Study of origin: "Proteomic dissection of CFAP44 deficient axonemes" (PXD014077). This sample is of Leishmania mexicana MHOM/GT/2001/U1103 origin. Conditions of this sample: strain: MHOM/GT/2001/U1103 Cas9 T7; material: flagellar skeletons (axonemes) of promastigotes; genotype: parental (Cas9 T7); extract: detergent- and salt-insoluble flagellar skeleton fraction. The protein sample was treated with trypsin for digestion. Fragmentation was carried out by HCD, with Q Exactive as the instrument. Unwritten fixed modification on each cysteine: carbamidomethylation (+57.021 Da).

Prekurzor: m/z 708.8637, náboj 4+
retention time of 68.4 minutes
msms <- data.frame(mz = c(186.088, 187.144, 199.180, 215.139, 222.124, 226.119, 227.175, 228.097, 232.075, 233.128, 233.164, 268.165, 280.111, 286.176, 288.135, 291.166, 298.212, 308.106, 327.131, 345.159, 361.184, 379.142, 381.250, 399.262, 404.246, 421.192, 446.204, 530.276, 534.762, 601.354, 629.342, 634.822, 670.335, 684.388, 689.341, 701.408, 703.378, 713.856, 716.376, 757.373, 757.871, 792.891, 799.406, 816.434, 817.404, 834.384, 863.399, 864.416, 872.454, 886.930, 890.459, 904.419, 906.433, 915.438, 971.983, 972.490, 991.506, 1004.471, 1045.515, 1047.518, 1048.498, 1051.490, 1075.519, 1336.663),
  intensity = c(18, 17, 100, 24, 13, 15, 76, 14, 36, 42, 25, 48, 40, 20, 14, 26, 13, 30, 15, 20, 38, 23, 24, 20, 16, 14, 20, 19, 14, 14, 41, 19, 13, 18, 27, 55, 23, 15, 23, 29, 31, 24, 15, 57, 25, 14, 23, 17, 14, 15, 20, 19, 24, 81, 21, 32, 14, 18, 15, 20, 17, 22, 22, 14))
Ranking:
- LLATLACFLGSTASSASIHDDALRGER - very strong, 99%
Mass error: +0.7 ppm
Share of listed intensity explained: 62%
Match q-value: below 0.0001
From protein: Ankyrin repeat protein (LMXM_19_1130, E9AS64)
Organism: Leishmania mexicana
Measured neutral mass: 2831.426 Da
Residues the ladder does not order: L5-C7, S11-T12, S17-I18, H19-D20, A22-R24, G25-R27
Peaks accounted for: [(361.18, "y3"), (701.41, "y6"), (816.43, "y7"), (534.76, "y9²⁺"), (634.82, "y11²⁺"), (670.34, "y12²⁺"), (713.86, "y13²⁺"), (757.37, "y14²⁺"), (792.89, "y15²⁺"), (886.93, "y17²⁺"), (915.44, "y18²⁺"), (971.98, "y19²⁺"), (1045.52, "y20²⁺"), (227.18, "b2"), (298.21, "b3"), (399.26, "b4"), (799.41, "y7-NH3"), (1051.49, "y9-NH3"), (906.43, "y18-H2O²⁺"), (381.25, "b4-H2O"), (199.18, "a2"), (187.14, "internal TL-CO"), (215.14, "internal TL"), (232.08, "internal AC"), (268.17, "internal LAT-H2O"), (280.11, "internal CF-CO"), (286.18, "internal LAT"), (308.11, "internal CF"), (345.16, "internal LAC"), (379.14, "internal ACF"), (421.19, "internal CFL"), (757.87, "y14²⁺+i"), (972.49, "y19²⁺+i")]